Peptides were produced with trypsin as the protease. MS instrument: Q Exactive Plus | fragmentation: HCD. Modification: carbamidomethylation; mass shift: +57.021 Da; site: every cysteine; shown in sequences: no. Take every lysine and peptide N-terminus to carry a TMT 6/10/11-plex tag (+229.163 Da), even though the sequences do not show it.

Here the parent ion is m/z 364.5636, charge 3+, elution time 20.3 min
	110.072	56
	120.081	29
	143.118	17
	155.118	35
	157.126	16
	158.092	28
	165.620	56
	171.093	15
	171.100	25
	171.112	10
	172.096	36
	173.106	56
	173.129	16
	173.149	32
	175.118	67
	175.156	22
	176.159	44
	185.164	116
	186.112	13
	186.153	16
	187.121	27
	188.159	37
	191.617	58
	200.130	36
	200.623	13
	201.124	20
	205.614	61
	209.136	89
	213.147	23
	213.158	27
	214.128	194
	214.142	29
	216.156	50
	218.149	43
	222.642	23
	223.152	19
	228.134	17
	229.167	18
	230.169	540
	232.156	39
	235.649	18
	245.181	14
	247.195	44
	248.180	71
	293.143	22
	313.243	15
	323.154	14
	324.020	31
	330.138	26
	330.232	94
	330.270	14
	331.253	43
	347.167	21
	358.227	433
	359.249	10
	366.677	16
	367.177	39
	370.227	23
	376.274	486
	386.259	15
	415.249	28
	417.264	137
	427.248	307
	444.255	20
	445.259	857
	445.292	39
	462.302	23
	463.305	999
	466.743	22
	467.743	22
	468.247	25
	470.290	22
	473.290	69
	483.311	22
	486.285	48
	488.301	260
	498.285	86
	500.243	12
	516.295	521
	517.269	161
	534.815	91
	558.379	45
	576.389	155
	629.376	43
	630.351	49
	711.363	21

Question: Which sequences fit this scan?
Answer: AGSAISK
Chance of being right: 95%

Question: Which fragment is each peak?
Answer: y1+ (376.274), y2+ (463.305), y2++ (232.156), y3+ (576.389), b2+ (358.227), b3+ (445.259), b4+ (516.295), b5+ (629.376), y1-NH3+ (359.249), y2-H2O+ (445.292), y2-H2O++ (223.152), y3-H2O+ (558.379), b3-H2O+ (427.248), b4-H2O+ (498.285), a2+ (330.232), a3+ (417.264), a4+ (488.301), IS-CO internal (173.129), IS internal (201.124), tag ion (230.169)

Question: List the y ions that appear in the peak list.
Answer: y1, y2 and y3.

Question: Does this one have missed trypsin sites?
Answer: Zero missed sites.

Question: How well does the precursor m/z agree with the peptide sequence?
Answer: theoretical_mz=364.5657; error=-5.7 ppm.